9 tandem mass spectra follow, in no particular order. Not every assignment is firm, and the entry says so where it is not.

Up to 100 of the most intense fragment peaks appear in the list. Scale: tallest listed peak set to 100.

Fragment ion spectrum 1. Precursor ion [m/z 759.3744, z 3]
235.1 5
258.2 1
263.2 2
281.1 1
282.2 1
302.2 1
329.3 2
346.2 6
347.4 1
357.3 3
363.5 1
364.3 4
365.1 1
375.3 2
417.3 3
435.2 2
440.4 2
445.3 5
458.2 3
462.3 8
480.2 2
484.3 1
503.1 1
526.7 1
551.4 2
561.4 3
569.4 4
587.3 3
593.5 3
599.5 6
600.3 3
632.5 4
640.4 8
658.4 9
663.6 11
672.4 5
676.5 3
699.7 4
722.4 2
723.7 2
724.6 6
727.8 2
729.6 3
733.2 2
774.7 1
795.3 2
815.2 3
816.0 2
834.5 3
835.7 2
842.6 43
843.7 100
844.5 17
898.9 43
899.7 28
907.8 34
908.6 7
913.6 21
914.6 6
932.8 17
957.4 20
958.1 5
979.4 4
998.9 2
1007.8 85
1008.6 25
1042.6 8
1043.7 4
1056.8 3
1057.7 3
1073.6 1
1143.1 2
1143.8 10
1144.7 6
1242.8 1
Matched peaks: -
Candidate: unidentified

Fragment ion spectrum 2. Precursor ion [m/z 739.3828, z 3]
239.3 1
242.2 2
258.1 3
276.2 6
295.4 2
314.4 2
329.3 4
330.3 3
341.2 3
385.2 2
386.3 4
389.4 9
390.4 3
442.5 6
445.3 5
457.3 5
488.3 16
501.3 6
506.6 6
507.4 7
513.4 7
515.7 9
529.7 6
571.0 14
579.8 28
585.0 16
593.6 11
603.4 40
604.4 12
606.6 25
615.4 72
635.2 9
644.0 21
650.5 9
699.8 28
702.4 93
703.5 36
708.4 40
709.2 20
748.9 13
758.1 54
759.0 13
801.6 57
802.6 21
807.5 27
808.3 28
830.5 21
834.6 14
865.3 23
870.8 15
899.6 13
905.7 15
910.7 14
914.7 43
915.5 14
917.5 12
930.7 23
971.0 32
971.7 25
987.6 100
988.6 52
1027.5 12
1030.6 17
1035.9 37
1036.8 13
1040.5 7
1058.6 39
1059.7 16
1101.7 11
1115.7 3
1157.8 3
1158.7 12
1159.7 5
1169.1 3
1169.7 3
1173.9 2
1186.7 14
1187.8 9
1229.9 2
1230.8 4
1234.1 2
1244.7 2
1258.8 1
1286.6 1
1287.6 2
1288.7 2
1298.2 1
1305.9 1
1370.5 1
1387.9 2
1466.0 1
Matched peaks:
ion	m/z
y9	987.6
y6	702.4
b11²⁺	615.4
y7	801.6
b14²⁺	758.1
y9 M+1	988.6
b17²⁺	914.7
b13²⁺	708.4
y5	603.4
y10	1058.6
b19²⁺	1035.9
y6 M+1	703.5
b18²⁺	971.0
b10²⁺	579.8
b15²⁺	807.5
b11-H2O²⁺	606.6
y8	930.7
b16²⁺	865.3
b12²⁺	644.0
y7 M+1	802.6
b7	830.5
b9	1030.6
y11-H2O²⁺	585.0
y4	488.3
y10 M+1	1059.7
b17-H2O²⁺	905.7
y11	1186.7
b10-H2O²⁺	571.0
b14-H2O²⁺	748.9
b8-H2O	899.6
b8	917.5
y5 M+1	604.4
b10	1158.7
y3	389.4
y12²⁺	650.5
b9²⁺	515.7
b12-H2O²⁺	635.2
y11 M+1	1187.8
b4	501.3
y2	276.2
b10 M+1	1159.7
b3	386.3
y3 M+1	390.4
y2-H2O	258.1
y11-NH3	1169.7
b11	1229.9
b12	1286.6
Candidate: KQEN[Deamidated]SELSLQAGEVVDVIEK, probability 70%; else KQ[Deamidated]ENSELSLQAGEVVDVIEK, probability 25%

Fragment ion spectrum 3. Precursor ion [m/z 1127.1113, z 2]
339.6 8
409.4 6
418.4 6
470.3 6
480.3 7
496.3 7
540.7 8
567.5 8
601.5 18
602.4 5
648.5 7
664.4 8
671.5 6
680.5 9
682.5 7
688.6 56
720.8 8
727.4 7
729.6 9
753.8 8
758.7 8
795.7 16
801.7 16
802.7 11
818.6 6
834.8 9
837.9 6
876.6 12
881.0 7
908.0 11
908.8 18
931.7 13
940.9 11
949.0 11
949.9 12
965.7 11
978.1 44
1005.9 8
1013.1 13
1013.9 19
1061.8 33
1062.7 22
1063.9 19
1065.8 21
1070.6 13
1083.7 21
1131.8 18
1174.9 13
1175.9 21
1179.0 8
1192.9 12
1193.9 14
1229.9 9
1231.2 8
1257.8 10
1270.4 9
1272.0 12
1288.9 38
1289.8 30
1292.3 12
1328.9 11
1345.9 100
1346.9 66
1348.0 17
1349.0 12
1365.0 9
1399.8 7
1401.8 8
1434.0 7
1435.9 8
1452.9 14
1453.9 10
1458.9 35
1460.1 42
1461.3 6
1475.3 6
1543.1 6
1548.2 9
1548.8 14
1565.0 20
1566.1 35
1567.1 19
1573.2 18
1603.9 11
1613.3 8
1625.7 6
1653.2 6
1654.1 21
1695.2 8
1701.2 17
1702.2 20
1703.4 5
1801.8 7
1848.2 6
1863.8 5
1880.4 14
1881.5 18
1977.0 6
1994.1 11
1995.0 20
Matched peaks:
ion	m/z
y12	1345.9
y12 M+1	1346.9
y6	688.6
y11	1288.9
y13	1458.9
b15	1566.1
y9	1061.8
y11 M+1	1289.8
y15 M+1	1702.2
b15 M+1	1567.1
y5	601.5
y15	1701.2
b8	795.7
y7	801.7
b14	1452.9
y10	1174.9
b12	1192.9
y12-NH3	1328.9
b10	965.7
b14 M+1	1453.9
b14-NH3	1435.9
b7-H2O	664.4
b7	682.5
y6-NH3	671.5
y5 M+1	602.4
Candidate: N[Deamidated]LAGPVEIIGNIMEISNLLNK, probability 70%

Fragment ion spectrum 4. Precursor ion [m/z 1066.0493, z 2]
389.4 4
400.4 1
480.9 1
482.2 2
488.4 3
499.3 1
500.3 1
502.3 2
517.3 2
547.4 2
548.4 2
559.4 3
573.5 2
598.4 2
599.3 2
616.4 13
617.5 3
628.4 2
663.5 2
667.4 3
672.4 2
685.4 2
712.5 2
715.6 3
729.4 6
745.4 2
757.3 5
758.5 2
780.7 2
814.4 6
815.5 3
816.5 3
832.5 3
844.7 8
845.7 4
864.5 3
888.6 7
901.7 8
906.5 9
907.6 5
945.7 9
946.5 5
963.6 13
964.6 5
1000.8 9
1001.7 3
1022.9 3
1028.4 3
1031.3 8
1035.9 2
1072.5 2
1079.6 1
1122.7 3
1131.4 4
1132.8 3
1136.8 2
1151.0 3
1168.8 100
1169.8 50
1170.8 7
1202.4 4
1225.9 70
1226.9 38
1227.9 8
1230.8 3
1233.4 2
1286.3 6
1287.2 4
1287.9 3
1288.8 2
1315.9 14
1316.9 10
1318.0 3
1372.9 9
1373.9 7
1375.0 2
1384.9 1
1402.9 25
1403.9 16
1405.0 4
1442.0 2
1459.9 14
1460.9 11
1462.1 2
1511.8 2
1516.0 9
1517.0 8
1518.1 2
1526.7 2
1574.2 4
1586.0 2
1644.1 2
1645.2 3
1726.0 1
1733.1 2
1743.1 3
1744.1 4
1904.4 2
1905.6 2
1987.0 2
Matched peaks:
ion	m/z
y11	1168.8
y11 M+1	1169.8
y13	1402.9
y13 M+1	1403.9
y12	1315.9
b5 or y5	616.4
b8	963.6
y12 M+1	1316.9
b8-H2O	945.7
y9	1000.8
y14	1516.0
y7	844.7
y14 M+1	1517.0
b6	729.4
b8 M+1	964.6
y3	389.4
y7 M+1	845.7
b12	1287.9
y9 M+1	1001.7
y6	715.6
y4	488.4
y15	1645.2
b16	1743.1
b5-H2O	598.4
b12 M+1	1288.8
b6-NH3	712.5
y13-H2O	1384.9
b16-NH3	1726.0
Candidate: [Carbamidomethyl]-VQDSEISFPAGVEVQVLEK, probability 55%; else VQD[Carbamidomethyl]SEISFPAGVEVQVLEK, probability 25%; else VQDSE[Carbamidomethyl]ISFPAGVEVQVLEK, probability 10%

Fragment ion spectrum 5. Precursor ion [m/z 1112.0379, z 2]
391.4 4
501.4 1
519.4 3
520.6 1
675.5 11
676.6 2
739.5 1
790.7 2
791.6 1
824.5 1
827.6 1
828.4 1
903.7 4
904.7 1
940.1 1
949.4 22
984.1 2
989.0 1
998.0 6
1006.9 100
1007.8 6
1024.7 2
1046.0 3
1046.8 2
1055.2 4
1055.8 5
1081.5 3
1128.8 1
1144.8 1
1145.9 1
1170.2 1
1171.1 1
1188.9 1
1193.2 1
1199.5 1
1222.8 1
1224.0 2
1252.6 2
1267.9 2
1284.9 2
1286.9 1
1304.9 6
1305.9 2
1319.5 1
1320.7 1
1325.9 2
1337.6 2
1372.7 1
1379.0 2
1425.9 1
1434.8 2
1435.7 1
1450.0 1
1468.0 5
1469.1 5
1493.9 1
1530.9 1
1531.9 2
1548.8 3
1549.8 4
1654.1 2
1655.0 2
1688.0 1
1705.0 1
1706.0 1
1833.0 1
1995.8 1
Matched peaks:
ion	m/z
y16²⁺	1006.9
y15²⁺	949.4
y6	675.5
y11	1304.9
y12	1468.0
y12 M+1	1469.1
y3	391.4
y8	903.7
y17²⁺	1055.2
b12	1548.8
y4	519.4
y6 M+1	676.6
y7	790.7
y11 M+1	1305.9
y13	1654.1
y13 M+1	1655.0
y8 M+1	904.7
y4 M+1	520.6
b15	1833.0
y7 M+1	791.6
Candidate: NPN[Deamidated]GWWYC[Carbamidomethyl]QILDGVKPFK, probability 95%
Explained intensity: 69%

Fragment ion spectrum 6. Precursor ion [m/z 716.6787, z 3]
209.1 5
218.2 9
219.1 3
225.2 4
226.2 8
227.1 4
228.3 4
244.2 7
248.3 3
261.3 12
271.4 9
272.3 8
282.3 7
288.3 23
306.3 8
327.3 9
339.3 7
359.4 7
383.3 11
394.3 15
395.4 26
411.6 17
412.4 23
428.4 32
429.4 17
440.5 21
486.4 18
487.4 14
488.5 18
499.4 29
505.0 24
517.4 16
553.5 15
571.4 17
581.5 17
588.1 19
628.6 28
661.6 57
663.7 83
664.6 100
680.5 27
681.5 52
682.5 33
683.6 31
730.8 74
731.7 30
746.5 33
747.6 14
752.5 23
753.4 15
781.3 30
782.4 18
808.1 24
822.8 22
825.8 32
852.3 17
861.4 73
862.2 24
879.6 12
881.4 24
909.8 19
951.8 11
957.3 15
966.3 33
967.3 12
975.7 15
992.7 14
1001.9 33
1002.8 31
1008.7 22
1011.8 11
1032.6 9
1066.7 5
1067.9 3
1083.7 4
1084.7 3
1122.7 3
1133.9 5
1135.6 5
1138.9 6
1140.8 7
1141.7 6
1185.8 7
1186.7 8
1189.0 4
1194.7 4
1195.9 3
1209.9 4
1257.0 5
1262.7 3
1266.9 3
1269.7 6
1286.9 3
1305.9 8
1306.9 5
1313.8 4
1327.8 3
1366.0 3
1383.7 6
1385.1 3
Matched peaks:
ion	m/z
b13²⁺	663.7
y14²⁺	730.8
b17²⁺	861.4
b20²⁺	1001.9
b19²⁺	966.3
y4	428.4
b16²⁺	825.8
y15²⁺	781.3
y5	499.4
y6	628.6
y10²⁺	505.0
y10	1008.7
y8	822.8
y17²⁺ or b18²⁺	909.8
b20-H2O²⁺	992.7
y9	951.8
y7²⁺	383.3
y2	218.2
b11	1140.8
b11 M+1	1141.7
b14	1383.7
y11	1194.7
y11 M+1	1195.9
b11-H2O	1122.7
Candidate: ASGDKETPPAE[Carbamidomethyl]GEGHEAPIAK, probability 50%; else ASGDKETPPAEGEGH[Carbamidomethyl]EAPIAK, probability 5%; else ASGDKETPPAEGE[Carbamidomethyl]GHEAPIAK, probability 5%

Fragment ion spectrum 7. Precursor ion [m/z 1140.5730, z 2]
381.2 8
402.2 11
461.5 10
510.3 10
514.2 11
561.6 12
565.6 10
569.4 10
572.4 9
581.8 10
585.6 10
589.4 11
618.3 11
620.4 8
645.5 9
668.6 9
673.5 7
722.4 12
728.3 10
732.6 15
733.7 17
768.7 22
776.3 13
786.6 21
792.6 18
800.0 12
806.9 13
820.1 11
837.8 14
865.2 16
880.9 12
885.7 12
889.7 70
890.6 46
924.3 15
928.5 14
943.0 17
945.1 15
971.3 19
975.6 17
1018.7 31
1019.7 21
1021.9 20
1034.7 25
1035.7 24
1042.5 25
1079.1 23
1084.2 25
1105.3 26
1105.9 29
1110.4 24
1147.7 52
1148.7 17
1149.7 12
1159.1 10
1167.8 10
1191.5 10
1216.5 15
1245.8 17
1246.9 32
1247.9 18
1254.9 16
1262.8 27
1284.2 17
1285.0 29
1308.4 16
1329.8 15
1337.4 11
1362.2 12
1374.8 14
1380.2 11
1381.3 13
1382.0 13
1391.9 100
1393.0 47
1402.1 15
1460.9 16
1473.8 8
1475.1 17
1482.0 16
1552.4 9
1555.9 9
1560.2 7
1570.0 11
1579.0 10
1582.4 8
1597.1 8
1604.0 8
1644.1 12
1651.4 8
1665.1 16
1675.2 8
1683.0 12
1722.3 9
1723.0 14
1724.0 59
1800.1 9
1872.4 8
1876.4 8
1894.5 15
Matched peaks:
ion	m/z
b12	1391.9
y8	889.7
b10	1147.7
b12 M+1	1393.0
y8 M+1	890.6
y11	1246.9
y9	1018.7
b11	1262.8
b9	1034.7
y9 M+1	1019.7
y7	792.6
y11 M+1	1247.9
b11-NH3	1245.8
b10 M+1	1148.7
b15	1723.0
b12-NH3	1374.8
y13	1473.8
b14	1560.2
Candidate: [Formyl]-SLSQSFENLLDEPAYGLIQK, probability 35%

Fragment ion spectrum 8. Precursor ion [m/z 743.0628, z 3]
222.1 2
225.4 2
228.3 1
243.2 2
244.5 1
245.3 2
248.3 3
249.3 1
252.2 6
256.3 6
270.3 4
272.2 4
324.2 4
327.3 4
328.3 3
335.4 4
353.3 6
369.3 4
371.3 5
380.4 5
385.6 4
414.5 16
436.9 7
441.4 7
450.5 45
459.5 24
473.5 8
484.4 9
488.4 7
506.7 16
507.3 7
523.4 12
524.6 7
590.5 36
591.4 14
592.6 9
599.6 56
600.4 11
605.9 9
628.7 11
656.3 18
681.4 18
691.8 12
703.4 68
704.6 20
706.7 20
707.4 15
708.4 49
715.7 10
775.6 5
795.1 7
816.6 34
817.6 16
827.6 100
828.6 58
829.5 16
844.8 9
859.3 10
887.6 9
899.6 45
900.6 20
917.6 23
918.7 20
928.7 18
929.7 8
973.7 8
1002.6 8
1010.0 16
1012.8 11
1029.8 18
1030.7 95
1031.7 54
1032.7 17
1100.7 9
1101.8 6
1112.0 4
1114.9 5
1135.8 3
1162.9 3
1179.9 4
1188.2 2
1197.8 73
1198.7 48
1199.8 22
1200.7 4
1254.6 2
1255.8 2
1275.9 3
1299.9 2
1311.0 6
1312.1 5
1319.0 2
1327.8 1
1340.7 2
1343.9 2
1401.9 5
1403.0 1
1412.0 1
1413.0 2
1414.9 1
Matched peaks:
ion	m/z
y7	827.6
b9	1030.7
y11	1197.8
b6	703.4
y7 M+1	828.6
y11²⁺	599.6
b9 M+1	1031.7
b8-H2O	899.6
b5	590.5
b7	816.6
b8²⁺	459.5
b8	917.6
b6 M+1	704.6
y13²⁺	706.7
y8	928.7
y9	1029.8
y12²⁺	656.3
y7²⁺	414.5
b7 M+1	817.6
b5 M+1	591.4
b9-H2O or y9-NH3	1012.8
y10	1100.7
a9	1002.6
y4	473.5
y8 M+1	929.7
y10 M+1	1101.8
y12	1311.0
b3-NH3	371.3
y12 M+1	1312.1
b12	1299.9
Candidate: [Carbamidomethyl]-RSSSDLITLPATTPPC[Carbamidomethyl]PTKK, probability 55%; else RSSSD[Carbamidomethyl]LITLPATTPPC[Carbamidomethyl]PTKK, probability 20%

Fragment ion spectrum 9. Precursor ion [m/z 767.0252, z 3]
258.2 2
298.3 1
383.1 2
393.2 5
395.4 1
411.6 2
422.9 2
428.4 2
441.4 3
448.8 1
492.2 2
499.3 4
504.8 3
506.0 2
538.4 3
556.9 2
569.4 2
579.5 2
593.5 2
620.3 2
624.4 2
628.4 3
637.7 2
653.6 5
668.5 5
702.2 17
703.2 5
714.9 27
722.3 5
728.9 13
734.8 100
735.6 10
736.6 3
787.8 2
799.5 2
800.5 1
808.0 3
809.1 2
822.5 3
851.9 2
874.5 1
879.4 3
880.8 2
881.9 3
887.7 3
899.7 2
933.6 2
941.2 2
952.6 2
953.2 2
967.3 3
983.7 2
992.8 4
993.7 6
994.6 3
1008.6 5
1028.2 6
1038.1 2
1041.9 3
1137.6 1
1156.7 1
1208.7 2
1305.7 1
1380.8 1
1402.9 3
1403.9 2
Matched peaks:
ion	m/z
parent-H3PO4³⁺	734.8
y14²⁺	702.2
b10-H3PO4	993.7
b21-H3PO4²⁺	1028.2
y10	1008.6
y13²⁺	653.6
y5	499.3
b20-H3PO4²⁺	992.8
b18-H3PO4²⁺	887.7
b8-H2O	879.4
y14	1402.9
y16-H2O²⁺	808.0
y19²⁺	967.3
y6	628.4
b5-H3PO4	441.4
y8	822.5
b16-H3PO4²⁺	787.8
y12	1208.7
y14 M+1	1403.9
b8-H3PO4	799.5
y11	1137.6
Candidate: KAS[Phospho]GDKETPPAEGEGHEAPIAK, probability 75%; else KASGDKET[Phospho]PPAEGEGHEAPIAK, probability 15%

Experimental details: Source species: Homo sapiens. BioID proximity biotinylation was used to map the in-cell neighbours of the invadopodia protein Tks5 in MDA-MB-231 breast cancer cells seeded on gelatin. Biotinylated proteins captured from cells expressing full-length Tks5-BirA*, PX-domain-deleted Tks5-BirA* (short form, not localized to invadopodia) or BirA* alone were compared by label-free quantification, with biological duplicates each injected three times. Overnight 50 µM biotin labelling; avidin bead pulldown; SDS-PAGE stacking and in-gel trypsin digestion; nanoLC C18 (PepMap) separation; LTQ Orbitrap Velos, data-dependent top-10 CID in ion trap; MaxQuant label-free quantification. Digest: trypsin. Which instrument? LTQ Orbitrap Velos. Fragments were measured at unit resolution, so match them within 0.5 m/z.